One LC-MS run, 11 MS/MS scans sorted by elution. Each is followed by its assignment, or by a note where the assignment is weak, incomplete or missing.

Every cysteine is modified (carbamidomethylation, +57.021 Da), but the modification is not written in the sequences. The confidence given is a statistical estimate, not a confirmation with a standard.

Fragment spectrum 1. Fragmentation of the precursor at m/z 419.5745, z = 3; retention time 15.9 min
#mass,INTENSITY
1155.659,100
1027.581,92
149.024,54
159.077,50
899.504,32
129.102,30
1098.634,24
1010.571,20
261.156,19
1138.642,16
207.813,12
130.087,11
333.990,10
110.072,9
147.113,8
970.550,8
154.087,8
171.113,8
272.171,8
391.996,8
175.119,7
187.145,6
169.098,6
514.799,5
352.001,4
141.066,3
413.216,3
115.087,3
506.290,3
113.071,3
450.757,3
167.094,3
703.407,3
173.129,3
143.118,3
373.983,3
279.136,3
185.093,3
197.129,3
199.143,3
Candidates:
1. TGAPARSERLAK (0.90)
Mods: none
Chemical formula: C52H93N19O17
Precursor mass error: +1.6 ppm
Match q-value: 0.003
Order not fixed by the main ion series: A3-R6, S7-A11
Fragment matches: 129.102 [y1-H2O], 130.087 [y1-NH3], 141.066 [b2-H2O], 147.113 [y1], 159.077 [b2], 169.098 [int(AP)], 703.407 [y6], 1010.571 [y9-NH3], 1098.634 [y10], 1138.642 [y11-NH3], 1155.659 [y11]

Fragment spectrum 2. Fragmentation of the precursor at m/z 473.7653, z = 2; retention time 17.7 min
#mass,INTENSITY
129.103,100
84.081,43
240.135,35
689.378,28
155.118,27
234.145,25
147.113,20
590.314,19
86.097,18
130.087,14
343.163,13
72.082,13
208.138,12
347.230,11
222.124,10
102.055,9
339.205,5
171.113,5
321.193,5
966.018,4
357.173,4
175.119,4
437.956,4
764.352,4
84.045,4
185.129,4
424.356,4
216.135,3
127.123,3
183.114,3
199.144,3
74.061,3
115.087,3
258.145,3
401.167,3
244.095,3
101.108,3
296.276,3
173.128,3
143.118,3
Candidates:
1. EKVNELSK (0.90)
Mods: none
Chemical formula: C40H71N11O15
Precursor mass error: +3.1 ppm
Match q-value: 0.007
From protein: Alpha-S1-casein (CSN1S1, P02662)
Order not fixed by the main ion series: E1-K2, N4-E5
Fragment matches: 72.082 [imm V], 84.045 [imm E-H2O], 84.081 [imm K-NH3], 86.097 [imm L/I], 101.108 [imm K], 102.055 [a1], 129.103 [y1-H2O], 130.087 [y1-NH3], 147.113 [y1], 216.135 [y2-H2O], 234.145 [y2], 240.135 [b2-H2O], 244.095 [int(NE)], 258.145 [b2], 339.205 [b3-H2O], 343.163 [int(VNE)], 347.230 [y3], 590.314 [y5], 689.378 [y6]

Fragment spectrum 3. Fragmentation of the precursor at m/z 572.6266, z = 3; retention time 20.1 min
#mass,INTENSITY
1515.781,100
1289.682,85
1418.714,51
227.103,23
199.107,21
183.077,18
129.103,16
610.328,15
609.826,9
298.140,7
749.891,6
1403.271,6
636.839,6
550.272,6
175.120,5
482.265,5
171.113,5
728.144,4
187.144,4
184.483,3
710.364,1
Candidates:
1. [+42.0106]-SAPEAQQQKRGGFGGR (0.90)
Mods: acetylation on the N-terminus
Chemical formula: C71H114N26O24
Precursor mass error: +4.7 ppm
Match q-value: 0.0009
From protein: Small ribosomal subunit protein uS5 (RPS2, P25443)
Order not fixed by the main ion series: S1-A2, Q6-R10, G11-G15
Fragment matches: 175.120 [y1], 183.077 [b2-H2O], 199.107 [int(PE-CO)], 227.103 [int(PE)], 298.140 [b3], 550.272 [y6], 609.826 [y11 2+], 636.839 [y12-NH3 2+], 1289.682 [y12], 1418.714 [y13], 1515.781 [y14]

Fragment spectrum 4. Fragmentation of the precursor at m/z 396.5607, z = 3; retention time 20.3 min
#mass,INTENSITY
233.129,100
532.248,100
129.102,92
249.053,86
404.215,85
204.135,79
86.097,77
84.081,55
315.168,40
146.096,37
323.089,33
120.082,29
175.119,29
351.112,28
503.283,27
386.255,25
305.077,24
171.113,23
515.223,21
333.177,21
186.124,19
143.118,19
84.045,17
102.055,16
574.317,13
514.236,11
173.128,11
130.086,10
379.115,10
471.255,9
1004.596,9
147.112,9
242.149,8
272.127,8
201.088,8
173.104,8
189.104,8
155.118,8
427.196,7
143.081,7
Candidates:
1. LTKEAAAVAEGK (0.99)
Mods: none
Chemical formula: C51H90N14O18
Precursor mass error: +3.8 ppm
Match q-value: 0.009
From protein: Large ribosomal subunit protein eL8A (RPL8A, P17076)
Order not fixed by the main ion series: L1-A6
Fragment matches: 84.045 [imm E-H2O], 84.081 [imm K-NH3], 86.097 [imm L/I], 102.055 [imm E], 129.102 [y1-H2O], 130.086 [y1-NH3], 147.112 [y1], 186.124 [y2-H2O], 204.135 [y2], 242.149 [int(AAV)], 272.127 [int(EAA)], 315.168 [y3-H2O], 333.177 [y3], 404.215 [y4], 503.283 [y5], 574.317 [y6]

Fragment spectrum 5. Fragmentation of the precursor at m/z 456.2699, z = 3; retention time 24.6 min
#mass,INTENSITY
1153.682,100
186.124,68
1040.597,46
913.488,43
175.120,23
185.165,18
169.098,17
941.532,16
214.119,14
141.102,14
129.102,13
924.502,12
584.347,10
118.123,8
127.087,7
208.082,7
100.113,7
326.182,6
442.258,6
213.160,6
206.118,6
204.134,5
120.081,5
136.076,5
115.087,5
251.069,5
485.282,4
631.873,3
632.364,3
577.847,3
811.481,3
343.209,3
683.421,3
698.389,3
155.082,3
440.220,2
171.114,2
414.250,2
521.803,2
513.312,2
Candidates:
1. NVIVSNRVAAPAR (0.99)
Mods: none
Chemical formula: C58H103N21O17
Precursor mass error: +2.8 ppm
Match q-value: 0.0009
From protein: Large ribosomal subunit protein uL10 (RPP0, P05317)
Order not fixed by the main ion series: N1-V2, N6-R7, P11-A12
Fragment matches: 141.102 [int(AP-CO)], 169.098 [int(AP)], 171.114 [int(VA)], 175.120 [y1], 185.165 [int(VI-CO)], 186.124 [a2], 213.160 [int(VI)], 214.119 [b2], 326.182 [y3-NH3], 343.209 [y3], 414.250 [y4], 485.282 [y5], 513.312 [b5], 584.347 [y6], 924.502 [y9-NH3], 941.532 [y9], 1040.597 [y10], 1153.682 [y11]

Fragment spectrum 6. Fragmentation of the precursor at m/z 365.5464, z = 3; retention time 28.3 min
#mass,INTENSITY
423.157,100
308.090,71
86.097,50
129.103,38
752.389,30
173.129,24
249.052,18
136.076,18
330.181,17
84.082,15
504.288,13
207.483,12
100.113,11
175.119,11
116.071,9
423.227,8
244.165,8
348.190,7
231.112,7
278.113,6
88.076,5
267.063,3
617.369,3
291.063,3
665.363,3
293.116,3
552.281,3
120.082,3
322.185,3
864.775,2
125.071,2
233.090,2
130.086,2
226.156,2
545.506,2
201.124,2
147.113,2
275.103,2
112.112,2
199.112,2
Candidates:
1. ITKSLETFR (0.90)
Mods: none
Chemical formula: C49H83N13O15
Precursor mass error: +3.8 ppm
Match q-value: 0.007
From protein: Fructose-bisphosphate aldolase (FBA1, P14540)
Order not fixed by the main ion series: I1-K3
Fragment matches: 84.082 [imm K-NH3], 86.097 [imm L/I], 120.082 [imm F], 175.119 [y1], 322.185 [y2], 423.227 [y3], 552.281 [y4], 665.363 [y5], 752.389 [y6]

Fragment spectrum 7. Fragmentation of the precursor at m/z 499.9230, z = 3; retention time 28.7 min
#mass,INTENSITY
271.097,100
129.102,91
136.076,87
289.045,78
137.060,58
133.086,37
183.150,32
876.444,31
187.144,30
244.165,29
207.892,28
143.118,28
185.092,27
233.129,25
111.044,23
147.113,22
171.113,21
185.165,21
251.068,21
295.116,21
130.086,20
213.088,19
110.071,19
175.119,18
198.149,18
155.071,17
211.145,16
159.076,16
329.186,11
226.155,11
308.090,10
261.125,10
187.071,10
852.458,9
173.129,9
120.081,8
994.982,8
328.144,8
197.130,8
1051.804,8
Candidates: none found

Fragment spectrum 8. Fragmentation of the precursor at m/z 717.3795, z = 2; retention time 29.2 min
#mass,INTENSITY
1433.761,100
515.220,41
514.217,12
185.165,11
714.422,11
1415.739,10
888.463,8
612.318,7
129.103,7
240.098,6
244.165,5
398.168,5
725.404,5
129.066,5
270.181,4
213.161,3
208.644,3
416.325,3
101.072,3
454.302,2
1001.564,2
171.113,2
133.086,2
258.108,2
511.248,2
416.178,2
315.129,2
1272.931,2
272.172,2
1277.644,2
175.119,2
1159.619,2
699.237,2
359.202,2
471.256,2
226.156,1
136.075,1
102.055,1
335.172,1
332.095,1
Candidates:
1. [+42.0106]-SQGTLYINRSPR (0.99)
Mods: acetylation on the N-terminus
Chemical formula: C61H100N20O20
Precursor mass error: +1.5 ppm
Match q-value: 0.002
From protein: Elongation factor 1-gamma 2 (TEF4, P36008)
Order not fixed by the main ion series: S1-Q2, L5-R9
Fragment matches: 101.072 [imm Q], 102.055 [a1], 136.075 [imm Y], 175.119 [y1], 240.098 [b2-H2O], 258.108 [b2], 272.172 [y2], 315.129 [b3], 359.202 [y3], 398.168 [b4-H2O], 416.178 [b4], 511.248 [b5-H2O], 612.318 [y5-NH3], 725.404 [y6-NH3], 888.463 [y7-NH3], 1159.619 [y10-NH3]

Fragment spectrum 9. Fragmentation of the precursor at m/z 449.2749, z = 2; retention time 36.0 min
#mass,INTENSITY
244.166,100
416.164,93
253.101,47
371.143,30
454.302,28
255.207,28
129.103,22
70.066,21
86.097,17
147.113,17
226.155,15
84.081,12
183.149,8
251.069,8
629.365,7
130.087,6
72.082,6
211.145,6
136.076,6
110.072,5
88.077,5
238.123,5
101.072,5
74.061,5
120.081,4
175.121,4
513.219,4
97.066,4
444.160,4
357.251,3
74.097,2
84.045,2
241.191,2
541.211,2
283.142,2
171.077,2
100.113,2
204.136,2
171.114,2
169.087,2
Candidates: no confident match

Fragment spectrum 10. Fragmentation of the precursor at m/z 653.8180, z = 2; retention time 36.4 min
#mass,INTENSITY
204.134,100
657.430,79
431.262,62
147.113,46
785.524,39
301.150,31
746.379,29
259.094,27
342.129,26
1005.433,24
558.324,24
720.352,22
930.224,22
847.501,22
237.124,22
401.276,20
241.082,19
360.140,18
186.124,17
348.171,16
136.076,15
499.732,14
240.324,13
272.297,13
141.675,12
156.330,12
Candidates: unknown

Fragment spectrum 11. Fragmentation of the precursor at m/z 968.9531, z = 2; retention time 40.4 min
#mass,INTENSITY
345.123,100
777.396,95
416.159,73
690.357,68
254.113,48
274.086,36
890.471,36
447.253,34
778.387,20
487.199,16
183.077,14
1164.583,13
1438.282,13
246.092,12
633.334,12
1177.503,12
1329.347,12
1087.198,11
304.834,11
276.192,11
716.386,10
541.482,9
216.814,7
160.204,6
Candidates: unassigned

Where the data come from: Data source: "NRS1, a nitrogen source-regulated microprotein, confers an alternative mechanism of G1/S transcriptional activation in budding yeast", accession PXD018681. The sample comes from Saccharomyces cerevisiae. Experimental condition: strain: S288C (BY4741); material: cells; extract: anti-MYC immunoprecipitate. The proteins underwent trypsin digestion. The peptides were measured on Q Exactive HF.